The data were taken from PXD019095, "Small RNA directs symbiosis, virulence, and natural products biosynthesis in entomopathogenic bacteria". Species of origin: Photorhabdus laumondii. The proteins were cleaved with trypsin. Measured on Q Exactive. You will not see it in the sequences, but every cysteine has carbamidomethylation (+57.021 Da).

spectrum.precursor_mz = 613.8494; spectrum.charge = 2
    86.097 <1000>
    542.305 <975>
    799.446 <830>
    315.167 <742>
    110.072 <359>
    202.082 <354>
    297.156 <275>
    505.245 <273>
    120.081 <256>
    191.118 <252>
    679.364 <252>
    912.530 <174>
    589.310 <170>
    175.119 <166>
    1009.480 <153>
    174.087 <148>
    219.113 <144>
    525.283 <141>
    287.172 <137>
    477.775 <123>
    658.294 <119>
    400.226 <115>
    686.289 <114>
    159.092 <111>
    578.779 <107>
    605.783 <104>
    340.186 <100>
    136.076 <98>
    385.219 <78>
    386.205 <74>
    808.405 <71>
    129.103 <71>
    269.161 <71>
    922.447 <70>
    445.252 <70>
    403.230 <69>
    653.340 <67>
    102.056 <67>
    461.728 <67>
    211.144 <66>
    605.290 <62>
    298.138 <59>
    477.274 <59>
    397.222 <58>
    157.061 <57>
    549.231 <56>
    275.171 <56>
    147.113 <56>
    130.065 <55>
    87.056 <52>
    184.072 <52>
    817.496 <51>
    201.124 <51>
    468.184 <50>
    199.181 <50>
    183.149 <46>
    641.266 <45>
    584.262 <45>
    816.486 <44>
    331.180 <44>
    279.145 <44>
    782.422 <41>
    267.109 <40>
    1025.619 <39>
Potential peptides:
- NSLLPLWQQK	high, 99%
Monoisotopic mass: 1225.6819 Da
Precursor error: +1.9 ppm
Protein: Lipid asymmetry maintenance protein MlaB (mlaB, A0A6L9JMP5)
Taxon: Photorhabdus laumondii
Neutral mass: 1225.684 Da
Identified fragments: {"147.11": "y1", "275.17": "y2", "403.23": "y3", "589.31": "y4", "799.45": "y6", "400.23": "y6++", "912.53": "y7", "1025.62": "y8", "202.08": "b2", "315.17": "b3", "129.10": "y1-H2O", "385.22": "y3-H2O", "386.21": "y3-NH3", "782.42": "y6-NH3", "184.07": "b2-H2O", "297.16": "b3-H2O", "298.14": "b3-NH3", "87.06": "a1", "174.09": "a2", "287.17": "a3", "183.15": "int. LP-CO", "201.12": "int. SL", "211.14": "int. LP", "397.22": "int. PLW", "525.28": "int. PLWQ", "653.34": "int. PLWQQ", "86.10": "Imm-L/I", "159.09": "Imm-W"}